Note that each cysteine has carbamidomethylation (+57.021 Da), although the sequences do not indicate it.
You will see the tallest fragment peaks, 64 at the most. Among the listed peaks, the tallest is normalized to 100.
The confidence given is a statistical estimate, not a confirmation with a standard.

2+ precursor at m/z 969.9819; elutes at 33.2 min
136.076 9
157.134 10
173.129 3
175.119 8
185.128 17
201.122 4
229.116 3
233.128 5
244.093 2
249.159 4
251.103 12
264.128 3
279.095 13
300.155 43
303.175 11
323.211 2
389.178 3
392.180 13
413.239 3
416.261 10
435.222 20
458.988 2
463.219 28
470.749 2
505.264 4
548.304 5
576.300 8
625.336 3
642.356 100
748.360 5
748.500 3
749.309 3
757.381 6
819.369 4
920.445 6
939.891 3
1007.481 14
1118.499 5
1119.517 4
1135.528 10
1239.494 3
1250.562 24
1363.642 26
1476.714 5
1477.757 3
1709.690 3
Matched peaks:
mz,ion
175.119,y1 +R
303.175,y3 +GA
416.261,y4 +L
642.356,y6 +PE
757.381,y7 +D
920.445,y8 +Y
1007.481,y9 +S
1135.528,y10 +Q
1250.562,y11 +D
1363.642,y12 +I
1476.714,y13 +I
185.128,b2 +AI
300.155,b3 +D
463.219,b4 +Y
576.300,b5 +I
625.336,y6-NH3
1118.499,y10-NH3
157.134,a2
435.222,a4
548.304,a5
201.122,internal ID-CO
229.116,internal ID
244.093,internal DQ
251.103,internal SY
279.095,internal DY
392.180,internal IDY
505.264,internal IDYI
136.076,immonium Y
Matches:
- AIDYIIDQSYDPELGAR (very strong, 99%)
Molecular formula: C86H131N21O30 | Calculated monoisotopic mass: 1937.9371 Da | Error: +6.3 ppm | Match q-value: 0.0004 | Organism: Plasmodium falciparum | Precursor neutral mass: 1937.949 Da | Residues the ladder does not order: A1-I2, P12-E13, G15-A16

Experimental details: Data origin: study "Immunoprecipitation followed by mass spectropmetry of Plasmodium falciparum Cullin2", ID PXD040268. In terms of species, the sample is from Plasmodium falciparum 3D7. The study identifies interaction partners of Plasmodium falciparum Cullin-2 by anti-HA immunoprecipitation and mass spectrometry. Parasites expressing HA-tagged Cullin-2 (cDDHA knock-in, kept on trimethoprim) were compared with wild-type parasite control immunoprecipitates in three experiments. The sample: material: asexual blood-stage parasites (saponin-isolated); genotype: PfCullin-2-cDDHA knock-in (HA-tagged); treatment: bait PfCullin-2-HA; extract: anti-HA immunoprecipitate. The proteins underwent trypsin digestion. Fragment spectra were generated by HCD and measured on Q Exactive HF.